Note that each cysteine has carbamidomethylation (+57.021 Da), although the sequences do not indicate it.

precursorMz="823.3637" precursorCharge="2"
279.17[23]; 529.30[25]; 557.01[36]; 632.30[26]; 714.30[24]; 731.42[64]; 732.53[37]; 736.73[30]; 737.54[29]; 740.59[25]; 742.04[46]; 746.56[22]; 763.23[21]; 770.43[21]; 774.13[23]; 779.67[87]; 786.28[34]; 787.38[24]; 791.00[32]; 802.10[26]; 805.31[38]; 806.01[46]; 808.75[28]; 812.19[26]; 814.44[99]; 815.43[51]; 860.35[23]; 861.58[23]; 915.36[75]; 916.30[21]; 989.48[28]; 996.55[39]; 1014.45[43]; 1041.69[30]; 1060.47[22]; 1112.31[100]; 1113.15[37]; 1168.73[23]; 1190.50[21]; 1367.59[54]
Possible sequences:
1. AQDFGLVEEACFPY (90%)
Mods: only the fixed ones | Formula: C75H104N16O24S | Explained intensity: 39% | Bond coverage: 6 of 13 | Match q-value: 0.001 | Taxon: Homo sapiens | Observed mass: 1644.713 Da
Ion assignments: 279.17: y2 | 632.30: b6 | 714.30: b7-NH3 | 731.42: b7 | 732.53: b7 isotope | 786.28: y6 | 814.44: p-H2O++ | 860.35: b8 | 915.36: y7 | 916.30: y7 isotope | 989.48: b9 | 1014.45: y8 | 1060.47: b10 | 1367.59: b12

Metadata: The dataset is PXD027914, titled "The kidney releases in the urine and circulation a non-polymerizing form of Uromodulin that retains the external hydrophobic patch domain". The sample was taken from Homo sapiens. Conditions of this sample: method: Orbitrap Fusion Lumos, chymotrypsin digest, CID. Proteolysis: chymotrypsin. Fragmentation mode: CID. The fragment scans are low resolution (about ±0.5 m/z).